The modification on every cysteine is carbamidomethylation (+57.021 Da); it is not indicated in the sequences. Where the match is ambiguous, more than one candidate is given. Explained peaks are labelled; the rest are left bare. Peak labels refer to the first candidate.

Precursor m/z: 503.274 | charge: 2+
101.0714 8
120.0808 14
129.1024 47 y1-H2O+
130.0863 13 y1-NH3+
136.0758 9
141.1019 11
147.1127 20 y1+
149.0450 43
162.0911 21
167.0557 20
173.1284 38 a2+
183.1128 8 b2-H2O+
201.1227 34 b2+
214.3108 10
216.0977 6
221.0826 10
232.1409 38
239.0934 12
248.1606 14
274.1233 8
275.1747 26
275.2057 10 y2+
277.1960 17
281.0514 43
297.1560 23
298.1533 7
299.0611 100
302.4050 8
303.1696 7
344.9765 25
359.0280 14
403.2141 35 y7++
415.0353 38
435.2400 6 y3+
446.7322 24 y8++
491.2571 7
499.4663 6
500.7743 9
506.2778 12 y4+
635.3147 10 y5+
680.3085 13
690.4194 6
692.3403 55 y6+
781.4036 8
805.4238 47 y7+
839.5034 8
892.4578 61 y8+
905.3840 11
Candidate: ISLGEACKK
Confidence: very strong, 99%
Calculated mass: 1004.5325 Da; Matched intensity: 41%; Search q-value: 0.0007; Protein: Complement C3 (C3, P01024); Protein positions: 714-722; Neutral mass: 1004.533 Da; Cleavage: one end was not made by the enzyme

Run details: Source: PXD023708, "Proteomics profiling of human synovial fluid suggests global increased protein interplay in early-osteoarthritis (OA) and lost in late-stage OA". The sample originates from Homo sapiens. The study profiles the synovial fluid proteome of patients with late-stage knee osteoarthritis (arthroplasty), early knee osteoarthritis (arthroscopy for degenerative meniscal tear) and deceased controls without knee osteoarthritis. It examines differential expression and protein co-expression across the groups. Samples were measured mainly by data-independent acquisition, with some data-dependent runs. Digestion enzyme: trypsin. Fragmentation by HCD; spectra measured on Q Exactive HF-X.